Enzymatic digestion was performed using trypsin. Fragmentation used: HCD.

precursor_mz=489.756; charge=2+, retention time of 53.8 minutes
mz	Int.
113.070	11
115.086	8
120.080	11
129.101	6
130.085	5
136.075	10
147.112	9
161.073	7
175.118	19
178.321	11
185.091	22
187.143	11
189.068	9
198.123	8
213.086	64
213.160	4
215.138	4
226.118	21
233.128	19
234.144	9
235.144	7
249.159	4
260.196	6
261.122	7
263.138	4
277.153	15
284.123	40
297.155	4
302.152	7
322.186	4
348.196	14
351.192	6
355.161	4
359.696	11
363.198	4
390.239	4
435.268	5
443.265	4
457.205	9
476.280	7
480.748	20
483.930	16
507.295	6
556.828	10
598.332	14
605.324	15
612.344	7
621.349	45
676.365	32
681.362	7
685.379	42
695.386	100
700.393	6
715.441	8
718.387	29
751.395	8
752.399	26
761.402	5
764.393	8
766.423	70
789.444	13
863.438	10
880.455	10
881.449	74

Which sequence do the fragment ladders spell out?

Neutral precursor mass: 977.497 Da, from m/z 489.756 at charge 2+.

Start at 19.018 (water plus a proton) and follow the y series from the C-terminus:
y1 175.118: +156.100 = R
y2 322.186: +147.068 = F
y3 435.268: +113.082 = L/I
y4 598.332: +163.064 = Y
y5 695.386: +97.054 = P
y6 766.423: +71.037 = A
y7 881.449: +115.026 = D
MH+ minus the last y ion: 97.06 = P

b ladder, starting at 1.007 for a proton, read from the N-terminus:
b2 213.086: +212.079 = a gap that could be D + P
b3 284.123: +71.037 = A

The match is PDAPYIFR (calculated mass 977.497 Da). The steps do not tell L from I, so the letters chosen there are not shown by the ladders.

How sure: 99%
Ions assigned: 695.386: y5 | 881.449: y7 | 766.423: y6 | 213.086: b2 | 284.123: b3 | 185.091: a2 | 480.748: precursor-H2O(2+) | 175.118: y1 | 233.128: int. PY-CO | 277.153: int. YI | 348.196: y5(2+) | 598.332: y4 | 120.080: imm F | 136.075: imm Y | 863.438: y7-H2O | 261.122: int. PY | 435.268: y3 | 322.186: y2 | 249.159: int. YI-CO